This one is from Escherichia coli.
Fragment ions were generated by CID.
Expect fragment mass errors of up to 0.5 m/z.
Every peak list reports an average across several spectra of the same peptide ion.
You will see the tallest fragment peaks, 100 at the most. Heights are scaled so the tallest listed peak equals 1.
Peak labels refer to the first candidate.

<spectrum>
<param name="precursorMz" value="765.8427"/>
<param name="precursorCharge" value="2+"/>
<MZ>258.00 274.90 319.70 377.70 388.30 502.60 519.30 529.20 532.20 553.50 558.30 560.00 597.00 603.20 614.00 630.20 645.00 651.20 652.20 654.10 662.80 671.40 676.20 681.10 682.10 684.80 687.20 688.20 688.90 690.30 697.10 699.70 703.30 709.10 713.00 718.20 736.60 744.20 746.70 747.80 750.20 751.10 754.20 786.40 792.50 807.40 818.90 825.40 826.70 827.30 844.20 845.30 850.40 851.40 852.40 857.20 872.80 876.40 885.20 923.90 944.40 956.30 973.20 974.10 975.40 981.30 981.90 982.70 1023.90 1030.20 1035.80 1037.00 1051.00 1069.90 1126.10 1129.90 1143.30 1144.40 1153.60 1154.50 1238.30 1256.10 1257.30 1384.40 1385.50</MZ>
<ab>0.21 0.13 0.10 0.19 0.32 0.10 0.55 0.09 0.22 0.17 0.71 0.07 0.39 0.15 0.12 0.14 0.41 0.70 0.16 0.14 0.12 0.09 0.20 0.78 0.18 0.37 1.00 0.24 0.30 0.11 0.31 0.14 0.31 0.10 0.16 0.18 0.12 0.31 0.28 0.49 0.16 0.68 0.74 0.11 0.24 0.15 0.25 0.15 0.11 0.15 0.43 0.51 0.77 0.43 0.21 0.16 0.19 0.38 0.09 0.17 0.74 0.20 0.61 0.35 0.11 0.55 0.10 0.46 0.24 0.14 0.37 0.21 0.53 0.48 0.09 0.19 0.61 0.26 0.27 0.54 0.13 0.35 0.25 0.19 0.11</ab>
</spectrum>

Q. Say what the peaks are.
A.
ion	m/z
y3	388.30
y5	558.30
y6	687.20
y7	850.40
y8	981.30
y11^2	651.20
b6	681.10
b7	844.20
b8	973.20
b9	1030.20
b10	1143.30
b12	1384.40
y2-17	258.00
b11-18	1238.30
b6 iso1	682.10
y6 iso1	688.20
y7 iso1	851.40
b8 iso1	974.10
b10 iso1	1144.40
b12 iso1	1385.50

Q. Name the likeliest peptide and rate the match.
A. DDFGDMYEGLLQK
Reliability: high, 99%

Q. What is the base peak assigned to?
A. For m/z 687.20, the assignment is y6: the last 6 residues (EGLLQK), charge 1+.

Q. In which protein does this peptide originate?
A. Type I restriction enzyme EcoKI methylase subunit (hsdM, P08957), residues 125 to 137.

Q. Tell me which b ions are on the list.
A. b6, b7, b8, b9, b10 and b12.